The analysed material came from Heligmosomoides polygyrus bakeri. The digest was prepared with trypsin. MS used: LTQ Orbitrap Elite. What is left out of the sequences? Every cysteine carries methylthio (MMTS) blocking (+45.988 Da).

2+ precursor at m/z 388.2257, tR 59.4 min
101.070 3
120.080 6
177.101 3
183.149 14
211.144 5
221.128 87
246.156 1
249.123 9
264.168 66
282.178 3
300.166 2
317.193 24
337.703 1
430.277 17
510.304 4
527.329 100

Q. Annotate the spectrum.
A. 246.156 -> y2 +AR, 317.193 -> y3 +A, 430.277 -> y4 +I, 527.329 -> y5 +P, 264.168 -> y5++, 337.703 -> y6++ +F, 249.123 -> b2 +TF, 300.166 -> y3-NH3, 510.304 -> y5-NH3, 221.128 -> a2, 183.149 -> int(PI-CO), 211.144 -> int(PI), 120.080 -> Imm-F

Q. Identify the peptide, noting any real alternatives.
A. TFPIAAR
Posterior probability: 0.99

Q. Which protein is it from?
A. Fatty-acid and retinol-binding protein 1 (Q962H2), residues 155 to 161; the same sequence is also encoded elsewhere (other genes: 1).

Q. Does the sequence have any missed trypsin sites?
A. None present.